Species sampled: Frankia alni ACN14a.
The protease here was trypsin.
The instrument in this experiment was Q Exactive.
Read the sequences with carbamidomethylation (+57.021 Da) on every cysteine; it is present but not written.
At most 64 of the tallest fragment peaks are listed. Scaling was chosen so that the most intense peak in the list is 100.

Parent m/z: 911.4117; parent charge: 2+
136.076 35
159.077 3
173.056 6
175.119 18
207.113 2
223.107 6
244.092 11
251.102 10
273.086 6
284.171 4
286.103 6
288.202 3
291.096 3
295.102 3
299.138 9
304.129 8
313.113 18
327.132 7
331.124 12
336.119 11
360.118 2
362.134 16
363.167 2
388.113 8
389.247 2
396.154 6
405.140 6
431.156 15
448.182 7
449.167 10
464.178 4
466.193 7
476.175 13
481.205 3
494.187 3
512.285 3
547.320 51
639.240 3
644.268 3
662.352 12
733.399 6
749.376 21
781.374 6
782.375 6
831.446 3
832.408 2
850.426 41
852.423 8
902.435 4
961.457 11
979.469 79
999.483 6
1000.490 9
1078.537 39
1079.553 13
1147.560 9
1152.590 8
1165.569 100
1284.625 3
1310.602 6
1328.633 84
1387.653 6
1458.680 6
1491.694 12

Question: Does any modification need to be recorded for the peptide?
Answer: None to report.

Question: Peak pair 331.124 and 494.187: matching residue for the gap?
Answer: Observed difference: 163.063. Matching residue: tyrosine (Y). Residue mass: 163.063.

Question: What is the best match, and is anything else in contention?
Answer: GDASYYSVETSDGTTLR
Chance of being right: 0.99

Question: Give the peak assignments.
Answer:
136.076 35 imm(Y)
159.077 3 internal-AS
173.056 6 b2
175.119 18 y1
207.113 2 ?
223.107 6 internal-SY-CO
244.092 11 b3
251.102 10 internal-SY
273.086 6 ?
284.171 4 ?
286.103 6 ?
288.202 3 y2
291.096 3 ?
295.102 3 ?
299.138 9 internal-YY-CO
304.129 8 ?
313.113 18 b4-H2O
327.132 7 internal-YY
331.124 12 b4
336.119 11 ?
360.118 2 ?
362.134 16 ?
363.167 2 ?
388.113 8 ?
389.247 2 y3
396.154 6 ?
405.140 6 ?
431.156 15 ?
448.182 7 ?
449.167 10 ?
464.178 4 ?
466.193 7 a5
476.175 13 b5-H2O
481.205 3 ?
494.187 3 b5
512.285 3 ?
547.320 51 y5
639.240 3 b6-H2O
644.268 3 ?
662.352 12 y6
733.399 6 ?
749.376 21 y7
781.374 6 ?
782.375 6 ?
831.446 3 ?
832.408 2 y8-H2O
850.426 41 y8
852.423 8 ?
902.435 4 ?
961.457 11 y9-H2O
979.469 79 y9
999.483 6 ?
1000.490 9 ?
1078.537 39 y10
1079.553 13 ?
1147.560 9 y11-H2O
1152.590 8 ?
1165.569 100 y11
1284.625 3 ?
1310.602 6 ?
1328.633 84 y12
1387.653 6 ?
1458.680 6 ?
1491.694 12 y13

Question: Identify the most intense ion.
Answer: m/z 1165.569 = y11; the last 11 residues (SVETSDGTTLR), charge 1+.

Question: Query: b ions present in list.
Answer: b2, b3, b4 and b5.

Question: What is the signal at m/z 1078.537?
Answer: Assignment for m/z 1078.537: y10, i.e. the last 10 residues (VETSDGTTLR), charge 1+.